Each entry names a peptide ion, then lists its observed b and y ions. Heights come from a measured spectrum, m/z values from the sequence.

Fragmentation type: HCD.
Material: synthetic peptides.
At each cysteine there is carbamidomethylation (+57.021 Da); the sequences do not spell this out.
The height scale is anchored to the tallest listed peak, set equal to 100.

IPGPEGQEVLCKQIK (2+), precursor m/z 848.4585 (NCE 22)
211.144 (3) b2
260.197 (5) y2
388.255 (5) y3
494.261 (4) b5
516.350 (3) y4
676.381 (6) y5
714.879 (10) y12++
718.864 (18) b13++
743.390 (93) y13++
775.406 (30) b14++
789.465 (4) y6
791.917 (100) y14++
808.384 (5) b8
888.534 (2) y7
907.452 (6) b9
1020.536 (6) b10
1180.567 (5) b11
1202.656 (5) y10
1308.662 (7) b12
1485.773 (7) y13

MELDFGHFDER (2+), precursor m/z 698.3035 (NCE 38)
175.119 (28) y1
261.090 (59) b2
304.162 (100) y2
352.162 (13) y5++
374.174 (4) b3
380.672 (7) y6++
419.188 (10) y3
454.206 (8) y7++
489.201 (5) b4
489.213 (5) b8++
511.720 (4) y8++
566.257 (20) y4
568.262 (3) y9++
632.783 (1) y10++
693.291 (1) b6
703.316 (16) y5
760.337 (36) y6
830.350 (2) b7
907.406 (40) y7
1022.433 (25) y8
1092.446 (1) b9
1135.517 (14) y9
1264.559 (4) y10

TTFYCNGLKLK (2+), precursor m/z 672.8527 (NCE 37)
147.113 (96) y1
203.103 (58) b2
260.197 (41) y2
350.171 (15) b3
388.292 (46) y3
498.271 (7) y8++
501.376 (9) y4
558.397 (25) y5
571.805 (13) y9++
672.440 (26) y6
832.471 (100) y7
995.534 (88) y8
1142.603 (48) y9

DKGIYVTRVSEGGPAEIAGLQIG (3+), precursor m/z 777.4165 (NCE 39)
189.123 (51) y2
244.129 (24) b2
301.151 (26) b3
317.182 (6) y3
414.235 (22) b4
577.298 (14) b5
676.366 (12) b6
681.854 (50) b13++
730.381 (13) b14++
765.899 (48) b15++
777.414 (85) b7
777.418 (85) y16++
830.420 (100) b16++
886.963 (11) b17++
922.481 (7) b18++
933.515 (10) b8
950.992 (11) b19++
1119.616 (14) b10
1248.658 (12) b11
1362.701 (7) b13

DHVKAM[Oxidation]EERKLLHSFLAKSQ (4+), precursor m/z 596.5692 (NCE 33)
127.050 (1) b2++
147.076 (100) y1
234.108 (26) y2
253.093 (90) b2
273.666 (1) y5++
344.194 (2) y9+++
347.200 (1) y6++
352.162 (23) b3
362.203 (11) y3
390.716 (1) y7++
433.241 (14) y4
459.246 (7) y8++
476.621 (1) y12+++
480.257 (2) b4
519.635 (7) y13+++
535.284 (11) b13+++
546.325 (12) y5
551.294 (3) b5
564.295 (8) b14+++
613.317 (7) b15+++
635.340 (8) y16+++
651.012 (4) b16+++
674.691 (2) b17+++
677.351 (4) b11++
678.038 (6) y17+++
693.393 (8) y6
711.061 (8) y18+++
717.389 (4) b18+++
733.893 (2) b12++
746.400 (3) b19+++
780.425 (7) y7
802.422 (3) b13++

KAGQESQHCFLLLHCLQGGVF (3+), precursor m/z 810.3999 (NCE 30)
166.086 (100) y1
200.139 (5) b2
265.155 (24) y2
379.198 (4) y4
385.219 (3) b4
433.709 (13) b8++
507.256 (6) y5
513.725 (33) b9++
587.259 (29) b10++
601.294 (5) b6
643.801 (36) b11++
700.343 (30) b12++
729.353 (21) b7
756.885 (30) b13++
825.414 (29) b14++
866.411 (19) b8
905.430 (31) b15++
961.972 (33) b16++
1026.001 (14) b17++
1030.514 (5) y9
1054.512 (12) b18++
1083.023 (61) b19++
1132.557 (11) b20++
1143.598 (6) y10
1173.511 (4) b10
1286.595 (5) b11
1399.679 (9) b12
1512.763 (16) b13
1649.822 (4) b14

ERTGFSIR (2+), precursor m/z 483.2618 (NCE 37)
175.119 (100) y1
261.655 (1) y4++
286.151 (16) b2
288.203 (9) y2
296.148 (1) b5++
339.664 (3) b6++
340.690 (1) y6++
375.235 (27) y3
387.199 (3) b3
418.741 (75) y7++
444.220 (6) b4
522.303 (20) y4
579.325 (58) y5
591.289 (18) b5
678.321 (55) b6
680.373 (80) y6
791.405 (11) b7

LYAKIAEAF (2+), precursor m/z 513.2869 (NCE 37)
166.086 (100) y1
237.123 (21) y2
277.155 (17) b2
348.192 (8) b3
437.203 (3) y4
476.287 (15) b4
550.287 (4) y5
589.371 (6) b5
660.408 (7) b6
678.382 (6) y6
749.419 (15) y7
789.451 (4) b7
912.483 (4) y8

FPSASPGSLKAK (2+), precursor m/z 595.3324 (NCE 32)
147.113 (9) y1
218.150 (15) y2
245.128 (26) b2
332.160 (11) b3
346.245 (10) y3
350.721 (7) y7++
394.237 (5) y8++
403.198 (6) b4
429.756 (1) y9++
459.329 (4) y4
473.272 (5) y10++
490.230 (8) b5
521.798 (100) y11++
546.361 (2) y5
603.382 (7) y6
644.304 (1) b7
700.435 (73) y7
731.336 (1) b8
787.467 (36) y8
844.420 (3) b9
858.504 (27) y9
945.536 (71) y10
972.515 (2) b10
1042.589 (10) y11

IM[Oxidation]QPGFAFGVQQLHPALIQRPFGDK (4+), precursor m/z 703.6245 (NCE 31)
147.113 (9) y1
261.127 (100) b2
319.161 (1) y3
389.185 (59) b3
460.258 (3) y12+++
480.767 (1) y8++
537.309 (1) y9++
540.639 (2) y14+++
543.260 (6) b5
563.282 (6) y5
572.827 (3) y10++
583.325 (5) y15+++
616.348 (4) y16+++
621.354 (45) y11++
635.355 (17) y17+++
684.378 (20) y18+++
689.883 (23) y12++
708.057 (9) y19+++
719.383 (3) y6
746.425 (10) y13++
757.080 (2) y20+++
761.365 (9) b7
776.087 (4) y21+++
808.438 (89) y22+++
810.454 (16) y14++
847.442 (4) y7
874.484 (26) y15++
924.018 (8) y16++
952.529 (56) y17++
960.526 (5) y8
965.455 (4) b9
1026.063 (38) y18++
1061.581 (20) y19++
1073.610 (3) y9
1135.116 (6) y20++
1144.647 (7) y10
1163.626 (9) y21++
1212.153 (2) y22++
1241.700 (29) y11
1378.759 (4) y12

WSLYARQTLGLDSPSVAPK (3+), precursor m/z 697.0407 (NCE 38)
147.113 (28) y1
244.166 (100) y2
274.119 (14) b2
299.682 (2) y6++
315.203 (37) y3
343.198 (3) y7++
414.271 (5) y4
457.253 (2) y9++
501.303 (4) y5
598.356 (19) y6
685.388 (15) y7
770.428 (3) y15++
800.415 (15) y8
851.960 (4) y16++
908.502 (5) y17++
913.499 (3) y9
952.018 (5) y18++
970.520 (14) y10
1006.510 (4) b8
1176.616 (6) b10
1404.727 (3) b12

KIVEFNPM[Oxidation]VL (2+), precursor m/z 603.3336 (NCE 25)
132.102 (15) y1
231.170 (36) y2
242.186 (4) b2
341.255 (13) b3
366.208 (4) b6++
378.206 (3) y3
414.734 (49) b7++
470.297 (8) b4
475.258 (48) y4
488.252 (100) b8++
537.786 (36) b9++
589.301 (12) y5
617.366 (18) b5
731.409 (52) b6
736.370 (2) y6
865.412 (3) y7
964.481 (2) y8
975.497 (53) b8
1074.565 (13) b9